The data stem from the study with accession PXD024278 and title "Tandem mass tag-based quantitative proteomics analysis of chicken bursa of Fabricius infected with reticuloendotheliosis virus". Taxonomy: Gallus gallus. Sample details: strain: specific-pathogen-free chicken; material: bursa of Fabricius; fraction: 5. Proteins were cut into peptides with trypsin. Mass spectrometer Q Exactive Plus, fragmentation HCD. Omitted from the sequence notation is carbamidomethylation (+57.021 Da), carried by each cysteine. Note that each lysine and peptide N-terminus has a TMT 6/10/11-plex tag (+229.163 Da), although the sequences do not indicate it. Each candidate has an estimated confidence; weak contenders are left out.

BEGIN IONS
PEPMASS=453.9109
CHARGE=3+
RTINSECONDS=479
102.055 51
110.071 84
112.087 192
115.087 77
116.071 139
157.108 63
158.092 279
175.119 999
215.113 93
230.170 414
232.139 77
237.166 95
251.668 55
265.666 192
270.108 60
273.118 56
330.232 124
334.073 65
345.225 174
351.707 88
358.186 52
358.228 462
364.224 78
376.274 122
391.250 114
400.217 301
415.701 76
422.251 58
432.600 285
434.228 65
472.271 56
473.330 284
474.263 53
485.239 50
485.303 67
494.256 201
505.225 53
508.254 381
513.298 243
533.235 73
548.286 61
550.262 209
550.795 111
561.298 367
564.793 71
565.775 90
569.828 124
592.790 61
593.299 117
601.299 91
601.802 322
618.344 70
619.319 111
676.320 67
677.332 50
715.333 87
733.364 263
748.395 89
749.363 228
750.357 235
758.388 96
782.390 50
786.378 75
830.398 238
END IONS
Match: GSRPGDSELGR (near certain)
Chemical formula: C52[13C]4H95N18[15N]O20 | Theoretical neutral mass: 1358.7105 Da | Mass error: +0.2 ppm | Protein: Nucleolar protein 4 like (NOL4L, A0A1D5P4K7) | Position in protein: 10-20 | Species: Gallus gallus | Neutral mass: 1358.711 Da | Order not shown by the fragments: G1-R3, P4-G5
Peak annotations: 102.055 immonium E, 112.087 immonium R-NH3, 157.108 y1-H2O, 158.092 y1-NH3, 175.119 y1, 215.113 y2-NH3, 230.170 intact tag, 232.139 y2, 265.666 b3++, 270.108 internal-PGD, 345.225 y3, 400.217 b6++, 415.701 y8++, 474.263 y4, 485.239 y9-NH3++, 508.254 b8++, 513.298 b3-NH3, 561.298 y5, 564.793 b9++, 593.299 b10++, 676.320 y6, 715.333 y7-H2O, 782.390 b6-NH3, 830.398 y8